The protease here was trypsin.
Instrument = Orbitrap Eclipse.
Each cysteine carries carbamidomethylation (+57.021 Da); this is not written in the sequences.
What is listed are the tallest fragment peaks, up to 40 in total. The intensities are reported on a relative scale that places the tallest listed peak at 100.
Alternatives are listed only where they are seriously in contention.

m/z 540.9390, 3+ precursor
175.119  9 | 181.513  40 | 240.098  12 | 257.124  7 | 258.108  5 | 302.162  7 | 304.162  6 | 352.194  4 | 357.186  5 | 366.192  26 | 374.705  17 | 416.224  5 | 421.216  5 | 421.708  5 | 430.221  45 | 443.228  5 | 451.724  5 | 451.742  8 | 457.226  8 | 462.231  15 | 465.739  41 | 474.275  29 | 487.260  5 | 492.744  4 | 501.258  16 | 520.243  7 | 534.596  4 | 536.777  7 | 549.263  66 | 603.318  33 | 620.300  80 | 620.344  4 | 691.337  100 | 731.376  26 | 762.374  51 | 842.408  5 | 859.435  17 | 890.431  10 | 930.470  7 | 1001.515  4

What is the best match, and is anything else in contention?
KM(ox)VVEQQAAASSAER, 0.99

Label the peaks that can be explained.
175.119 -> y1 +R, 304.162 -> y2 +E, 462.231 -> y4 +SA, 549.263 -> y5 +S, 620.300 -> y6 +A, 691.337 -> y7 +A, 762.374 -> y8 +A, 890.431 -> y9 +Q, 474.275 -> b4, 603.318 -> b5 +E, 302.162 -> b5++, 731.376 -> b6 +Q, 366.192 -> b6++, 859.435 -> b7 +Q, 430.221 -> b7++, 930.470 -> b8 +A, 465.739 -> b8++, 1001.515 -> b9 +A, 501.258 -> b9++, 536.777 -> b10++ +A, 357.186 -> y3-H2O, 842.408 -> b7-NH3, 421.216 -> b7-H2O++, 421.708 -> b7-NH3++, 457.226 -> b8-NH3++, 492.744 -> b9-NH3++, 240.098 -> EQ-H2O internal, 257.124 -> QQ internal, 258.108 -> EQ internal